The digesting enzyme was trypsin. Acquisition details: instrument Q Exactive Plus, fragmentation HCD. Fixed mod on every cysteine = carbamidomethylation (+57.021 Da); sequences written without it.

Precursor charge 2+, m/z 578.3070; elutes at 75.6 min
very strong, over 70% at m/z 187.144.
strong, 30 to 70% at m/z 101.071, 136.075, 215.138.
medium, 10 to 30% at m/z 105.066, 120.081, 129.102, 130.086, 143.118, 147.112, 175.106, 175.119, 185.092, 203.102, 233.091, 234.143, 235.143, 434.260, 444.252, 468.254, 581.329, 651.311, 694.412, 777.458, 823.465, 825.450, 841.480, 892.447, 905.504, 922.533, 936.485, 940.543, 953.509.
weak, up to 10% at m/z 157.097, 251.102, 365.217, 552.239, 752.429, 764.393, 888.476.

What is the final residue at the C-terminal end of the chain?
Lysine (K).

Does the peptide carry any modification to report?
The answer is no.

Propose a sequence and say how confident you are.
1. TTQMLFSLSK 0.99

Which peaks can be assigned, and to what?
imm. Q	101.071
imm. F	120.081
y1-NH3	130.086
y7	825.450
y5	581.329
y6	694.412
y1	147.112
a2	175.106
y8-H2O(2+)	468.254
y8	953.509
b2	203.102
y1-H2O	129.102
y4	434.260
y2	234.143
b2-H2O	185.092
y8-NH3	936.485

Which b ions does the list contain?
b2.